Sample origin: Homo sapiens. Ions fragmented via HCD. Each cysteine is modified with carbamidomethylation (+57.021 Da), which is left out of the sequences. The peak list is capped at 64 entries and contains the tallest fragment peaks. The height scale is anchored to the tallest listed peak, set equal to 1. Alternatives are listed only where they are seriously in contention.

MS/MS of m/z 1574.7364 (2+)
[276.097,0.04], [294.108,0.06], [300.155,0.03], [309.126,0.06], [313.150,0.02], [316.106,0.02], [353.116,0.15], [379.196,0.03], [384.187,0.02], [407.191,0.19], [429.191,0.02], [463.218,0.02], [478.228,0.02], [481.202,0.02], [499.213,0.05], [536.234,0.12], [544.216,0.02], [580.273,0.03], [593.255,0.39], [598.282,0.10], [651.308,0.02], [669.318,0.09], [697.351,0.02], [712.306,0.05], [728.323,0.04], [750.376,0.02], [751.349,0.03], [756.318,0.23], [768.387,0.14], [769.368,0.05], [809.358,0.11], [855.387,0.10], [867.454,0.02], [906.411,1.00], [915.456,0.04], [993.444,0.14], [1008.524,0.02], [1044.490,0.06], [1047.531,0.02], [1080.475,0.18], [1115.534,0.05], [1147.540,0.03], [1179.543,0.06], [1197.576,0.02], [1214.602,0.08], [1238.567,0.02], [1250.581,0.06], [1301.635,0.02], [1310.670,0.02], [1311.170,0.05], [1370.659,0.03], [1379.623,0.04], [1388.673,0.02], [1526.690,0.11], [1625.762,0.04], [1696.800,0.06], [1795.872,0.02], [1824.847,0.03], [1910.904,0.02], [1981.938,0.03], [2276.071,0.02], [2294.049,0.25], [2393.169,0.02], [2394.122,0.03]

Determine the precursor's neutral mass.
3147.458 Da, which is the difference m/z − 1.00728 multiplied by 2.

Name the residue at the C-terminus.
The residue is histidine (H).

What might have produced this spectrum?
{"(carb)-SYIEGYVPSQADVAVFEAVSSPPPADLCH": 0.99}

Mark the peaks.
276.097 → b2-H2O
294.108 → b2
300.155 → internal IEG
313.150 → internal PSQ
316.106 → y2
379.196 → a3
384.187 → internal PSQA
407.191 → b3
429.191 → y3
463.218 → internal YIEG
478.228 → internal PPPAD
499.213 → internal PSQAD
536.234 → b4
544.216 → y4
593.255 → b5
598.282 → internal PSQADV
712.306 → y6
728.323 → a6
756.318 → b6
809.358 → y7
855.387 → b7
906.411 → y8
993.444 → y9
1080.475 → y10
1147.540 → y22 2+
1179.543 → y11
1238.567 → b11
1250.581 → y12
1379.623 → y13
1526.690 → y14
1625.762 → y15
1696.800 → y16
1795.872 → y17
1910.904 → y18
1981.938 → y19
2276.071 → y22-H2O

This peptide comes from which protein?
Elongation factor 1-beta (EEF1B2, P24534), residues 23 to 51.